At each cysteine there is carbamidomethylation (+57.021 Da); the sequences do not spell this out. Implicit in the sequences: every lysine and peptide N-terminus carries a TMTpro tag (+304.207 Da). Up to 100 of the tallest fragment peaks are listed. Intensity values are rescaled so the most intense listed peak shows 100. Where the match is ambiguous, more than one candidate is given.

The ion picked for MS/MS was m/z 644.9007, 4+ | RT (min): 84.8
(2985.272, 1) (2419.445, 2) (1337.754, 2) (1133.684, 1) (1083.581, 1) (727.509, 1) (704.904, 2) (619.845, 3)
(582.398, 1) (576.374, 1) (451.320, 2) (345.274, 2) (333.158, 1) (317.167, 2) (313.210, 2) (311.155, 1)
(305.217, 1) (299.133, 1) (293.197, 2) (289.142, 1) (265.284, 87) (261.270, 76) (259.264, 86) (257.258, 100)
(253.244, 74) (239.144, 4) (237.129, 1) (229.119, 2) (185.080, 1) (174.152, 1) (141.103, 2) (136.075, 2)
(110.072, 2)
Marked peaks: y1 (451.32), b6^2 (619.85), b7 (1337.75), b8^2 (704.90), intact tag (305.22)
Rank 1: KSPDSDVAATLKK
Match probability: 90%
Mods: only the fixed ones; Formula: C90[13C]28H202N20[15N]8O33; Calculated mass: 2575.5691 Da; Error: +1.8 ppm; Explained intensity: 2%; Bonds covered: 4 of 12; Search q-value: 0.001; Measured neutral mass: 2575.574 Da; Residues whose order the peaks leave open: K1-D6, A9-K12

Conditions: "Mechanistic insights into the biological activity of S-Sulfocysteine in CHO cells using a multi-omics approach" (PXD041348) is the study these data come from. The analysed material came from Cricetulus griseus. Recorded for this sample: run type: fraction series; strain: CHO-K1 GS; material: cells; extract: tryptic peptides, high pH reversed-phase fraction; fraction: fraction 4. Proteins were digested with trypsin. Spectrometer: timsTOF Pro.